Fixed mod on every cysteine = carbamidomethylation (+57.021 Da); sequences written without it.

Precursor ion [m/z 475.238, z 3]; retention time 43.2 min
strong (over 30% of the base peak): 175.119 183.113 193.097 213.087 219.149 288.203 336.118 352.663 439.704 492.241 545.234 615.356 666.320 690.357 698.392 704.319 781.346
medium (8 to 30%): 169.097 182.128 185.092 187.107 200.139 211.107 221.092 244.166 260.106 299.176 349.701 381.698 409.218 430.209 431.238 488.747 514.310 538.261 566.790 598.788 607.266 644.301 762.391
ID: QVGYDVM(ox)TNRPK [confident, 99%]
Modified residues: oxidation on M7
Elemental formula: C60H98N18O20S
Monoisotopic mass: 1422.6925 Da
From protein: Xanthine dehydrogenase family protein, large subunit (SPOA0414, Q5LKG7)
Protein's organism: Ruegeria pomeroyi
Order taken from the database: Q1-V2, G3-Y4, N9-R10, P11-K12
Fragment assignments: 200.14 -> a2 | 211.11 -> b2-NH3 | 244.17 -> y2 | 299.18 -> y5-H2O^2 | 336.12 -> internal GYD | 349.70 -> y6-CH4SO^2 | 381.70 -> y6^2 | 430.21 -> b4-H2O | 431.24 -> y7^2 | 488.75 -> y8^2 | 514.31 -> y4 | 545.23 -> b5-H2O | 566.79 -> y10-CH4SO^2 | 598.79 -> y10^2 | 615.36 -> y5 | 644.30 -> b6-H2O | 698.39 -> y6-CH4SO | 762.39 -> y6

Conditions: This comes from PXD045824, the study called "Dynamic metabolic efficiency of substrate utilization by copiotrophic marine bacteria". Organisms in this study: Alteromonas macleodii and Ruegeria pomeroyi DSS-3. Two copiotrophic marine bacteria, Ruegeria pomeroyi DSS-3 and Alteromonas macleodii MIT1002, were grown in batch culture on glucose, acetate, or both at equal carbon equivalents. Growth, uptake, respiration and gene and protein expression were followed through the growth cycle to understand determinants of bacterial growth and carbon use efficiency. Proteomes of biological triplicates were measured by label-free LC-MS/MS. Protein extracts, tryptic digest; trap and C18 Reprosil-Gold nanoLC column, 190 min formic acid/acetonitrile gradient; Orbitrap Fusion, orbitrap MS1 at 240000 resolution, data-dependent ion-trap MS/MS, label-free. Recorded for this sample: strain: DSS-3; material: cells; medium: acetate. The digest was prepared with trypsin. Recorded on Orbitrap Fusion.